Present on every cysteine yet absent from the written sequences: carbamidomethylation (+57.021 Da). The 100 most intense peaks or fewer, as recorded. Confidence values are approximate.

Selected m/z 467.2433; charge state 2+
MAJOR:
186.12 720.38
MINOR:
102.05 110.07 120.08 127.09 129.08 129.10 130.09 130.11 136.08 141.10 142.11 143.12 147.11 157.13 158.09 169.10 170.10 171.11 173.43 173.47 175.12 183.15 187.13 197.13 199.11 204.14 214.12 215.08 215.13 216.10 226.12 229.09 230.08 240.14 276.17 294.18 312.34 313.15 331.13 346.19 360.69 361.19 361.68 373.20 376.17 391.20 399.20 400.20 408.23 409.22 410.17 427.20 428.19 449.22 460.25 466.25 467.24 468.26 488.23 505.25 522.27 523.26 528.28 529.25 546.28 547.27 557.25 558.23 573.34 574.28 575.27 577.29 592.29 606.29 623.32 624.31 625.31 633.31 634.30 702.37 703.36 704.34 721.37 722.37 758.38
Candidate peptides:
1) NVPTNNFK, 0.99
Monoisotopic mass: 932.4716 Da
Error: +0.5 ppm
Protein: phosphoserine phosphatase (HMPREF0397_1812, D5RF54)
Stretches of unproven order: N1-V2
Fragment annotation: 186.12 a2, 720.38 y6, 129.10 y1-H2O, 408.23 y3, 623.32 y5, 187.13 a2 13C, 360.69 y6++, 214.12 b2, 147.11 y1, 522.27 y4, 703.36 y6-NH3, 427.20 internal PTNN, 294.18 y2, 171.11 internal PT-CO, 120.08 immonium F, 130.09 y1-NH3, 505.25 y4-NH3, 606.29 y5-NH3, 199.11 internal PT, 391.20 y3-NH3, 313.15 internal PTN, 702.37 y6-H2O, 276.17 y2-H2O, 467.24 parent++, 216.10 internal TN, 130.11 y1-H2O 13C

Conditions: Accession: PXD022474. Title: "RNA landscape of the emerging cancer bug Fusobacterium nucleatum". Sample source (organism): Fusobacterium nucleatum subsp. nucleatum ATCC 23726. The sample: strain: ATCC 23726. enzyme=trypsin. MS/MS on Orbitrap Fusion, fragmentation by HCD.